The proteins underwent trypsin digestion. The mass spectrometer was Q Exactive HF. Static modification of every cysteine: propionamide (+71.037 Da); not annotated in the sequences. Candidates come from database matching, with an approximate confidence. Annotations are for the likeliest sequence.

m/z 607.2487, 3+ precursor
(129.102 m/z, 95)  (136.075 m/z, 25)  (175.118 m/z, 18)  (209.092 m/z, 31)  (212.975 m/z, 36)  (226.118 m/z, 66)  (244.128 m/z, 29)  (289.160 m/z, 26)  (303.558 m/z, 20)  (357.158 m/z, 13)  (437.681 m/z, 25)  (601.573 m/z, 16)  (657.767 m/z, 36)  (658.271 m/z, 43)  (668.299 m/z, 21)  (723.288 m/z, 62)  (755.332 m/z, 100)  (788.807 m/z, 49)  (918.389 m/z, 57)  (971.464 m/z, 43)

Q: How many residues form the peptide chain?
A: Residue count: 15.

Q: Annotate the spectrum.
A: 755.332 -> y6, 226.118 -> b2-H2O, 723.288 -> y12^2+, 918.389 -> y7, 788.807 -> y13^2+, 658.271 -> y11^2+ 13C, 657.767 -> y11^2+, 244.128 -> b2, 289.160 -> y2, 136.075 -> imm Y, 668.299 -> y5, 175.118 -> y1, 601.573 -> prec-NH3^3+, 357.158 -> b3-H2O

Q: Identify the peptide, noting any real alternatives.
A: DKMMN[Deamidated]GSHYSYSENR
Probability correct: 90%

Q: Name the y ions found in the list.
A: y1, y2, y5, y6, y7, y11, y12 and y13.

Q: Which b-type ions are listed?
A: b2.